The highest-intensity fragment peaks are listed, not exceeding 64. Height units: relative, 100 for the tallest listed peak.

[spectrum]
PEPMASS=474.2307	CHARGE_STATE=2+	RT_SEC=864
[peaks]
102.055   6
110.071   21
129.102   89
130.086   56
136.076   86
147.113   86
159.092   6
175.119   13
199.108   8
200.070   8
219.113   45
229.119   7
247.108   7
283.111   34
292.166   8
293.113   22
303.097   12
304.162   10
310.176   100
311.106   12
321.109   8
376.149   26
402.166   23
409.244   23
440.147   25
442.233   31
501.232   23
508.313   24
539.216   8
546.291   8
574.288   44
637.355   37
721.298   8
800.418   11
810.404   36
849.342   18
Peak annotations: 147.113: y1 | 310.176: y2 | 409.244: y3 | 508.313: y4 | 637.355: y5 | 800.418: y6 | 311.106: b2 | 440.147: b3 | 539.216: b4 | 129.102: y1-H2O | 130.086: y1-NH3 | 292.166: y2-H2O | 247.108: b2-CH4SO | 376.149: b3-CH4SO | 574.288: b5-CH4SO | 283.111: a2 | 442.233: p-CH4SO^2 | 229.119: internal EV | 293.113: internal YE | 102.055: immonium E | 136.076: immonium Y
Candidates:
1. M(ox)YEVVYK (99%)
Modifications: oxidation on M1 | Calculated monoisotopic mass: 946.4470 Da | Matched intensity: 75% | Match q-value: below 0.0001 | Protein match: Prenylcysteine oxidase 1 (Pcyox1, Q9CQF9) | Protein positions: 292-298 | Observed mass: 946.447 Da | Residues the ladder does not order: none

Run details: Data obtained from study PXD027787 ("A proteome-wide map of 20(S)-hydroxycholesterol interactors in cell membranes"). This sample is of Mus musculus origin. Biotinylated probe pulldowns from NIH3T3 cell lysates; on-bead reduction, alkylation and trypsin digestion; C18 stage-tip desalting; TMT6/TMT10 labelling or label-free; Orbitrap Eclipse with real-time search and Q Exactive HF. Enzyme: trypsin. The peptide ions were fragmented by HCD.